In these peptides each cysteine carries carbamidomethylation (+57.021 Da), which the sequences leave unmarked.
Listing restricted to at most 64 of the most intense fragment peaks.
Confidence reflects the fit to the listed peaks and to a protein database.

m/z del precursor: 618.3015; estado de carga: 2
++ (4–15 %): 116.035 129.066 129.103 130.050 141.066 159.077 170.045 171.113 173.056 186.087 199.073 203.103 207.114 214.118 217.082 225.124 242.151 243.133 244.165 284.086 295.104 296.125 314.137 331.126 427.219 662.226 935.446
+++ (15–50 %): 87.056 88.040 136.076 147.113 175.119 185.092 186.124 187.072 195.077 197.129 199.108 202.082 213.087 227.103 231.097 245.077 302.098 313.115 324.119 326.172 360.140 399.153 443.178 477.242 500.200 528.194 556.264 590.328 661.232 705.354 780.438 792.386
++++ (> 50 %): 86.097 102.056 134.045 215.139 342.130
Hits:
1. ESNLSDISTNR (99%)
Modifications: none; Matched intensity: 26%; From protein: LMBR1 domain containing 2 (LMBRD2, A0ABI7YIC9); Observed mass: 1234.588 Da; Order taken from the database: E1-S2, S8-N10
Peak annotations: L/I immonium at 86.097, N immonium at 87.056, D immonium at 88.040, a1 at 102.056, y1 at 175.119, b2-H2O at 199.073, b2 at 217.082, b3-H2O at 313.115, b3 at 331.126, y4 at 477.242, y5 at 590.328, y6 at 705.354, y7 at 792.386

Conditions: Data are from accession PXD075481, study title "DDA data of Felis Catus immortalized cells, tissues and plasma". The sample derives from Felis catus. Digestion was done with trypsin. Fragment spectra were generated by HCD and measured on Q Exactive HF.